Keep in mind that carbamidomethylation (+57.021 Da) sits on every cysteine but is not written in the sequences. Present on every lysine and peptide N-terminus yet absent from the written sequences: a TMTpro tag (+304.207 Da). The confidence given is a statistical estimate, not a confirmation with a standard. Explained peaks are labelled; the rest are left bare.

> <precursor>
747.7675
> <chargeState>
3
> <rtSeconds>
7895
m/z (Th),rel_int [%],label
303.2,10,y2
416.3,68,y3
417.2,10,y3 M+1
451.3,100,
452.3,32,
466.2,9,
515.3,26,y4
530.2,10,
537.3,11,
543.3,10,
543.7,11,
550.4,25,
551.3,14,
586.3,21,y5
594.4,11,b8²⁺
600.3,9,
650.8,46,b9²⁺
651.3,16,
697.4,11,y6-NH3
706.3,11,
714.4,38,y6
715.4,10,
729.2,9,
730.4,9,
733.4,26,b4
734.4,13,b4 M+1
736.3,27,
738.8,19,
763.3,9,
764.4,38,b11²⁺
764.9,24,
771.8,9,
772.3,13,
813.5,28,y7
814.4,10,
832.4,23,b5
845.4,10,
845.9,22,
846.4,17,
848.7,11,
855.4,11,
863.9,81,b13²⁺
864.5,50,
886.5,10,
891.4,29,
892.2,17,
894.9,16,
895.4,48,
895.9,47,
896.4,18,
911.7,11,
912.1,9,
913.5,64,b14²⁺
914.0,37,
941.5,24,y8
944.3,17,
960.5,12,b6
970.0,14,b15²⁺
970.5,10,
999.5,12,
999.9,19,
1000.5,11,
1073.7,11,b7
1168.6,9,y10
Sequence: EADLVQLNLQVQAVLQR - 0.99
Modifications: only the fixed ones | Share of listed intensity explained: 41% | Protein: Golgin subfamily A member 3 (GOLGA3, Q08378) | Position in protein: 1146-1162 | Organism: Homo sapiens | Observed mass: 2240.281 Da | Residues whose order the peaks leave open: E1-L4, Q16-R17

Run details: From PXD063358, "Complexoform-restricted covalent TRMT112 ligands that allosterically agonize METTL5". Sample source (organism): Homo sapiens. Sample conditions: strain: Ramos; material: cells; extract: streptavidin enrichment of probe-labelled proteins (protein-directed ABPP); method: TMT multiplex, MS3, Orbitrap; multiplexed conditions: DMSO or competitors FWG-1A, FWG-1B, FWG-2A, FWG-2B (50 µM, 3 h) followed by alkyne probes FWG-3A, FWG-3B, FWG-4A, FWG-4B (10 µM, 1 h); fraction: 08. Digestion of the proteins employed trypsin. Fragmentation by CID. Fragments were measured at unit resolution, so match them within 0.5 m/z.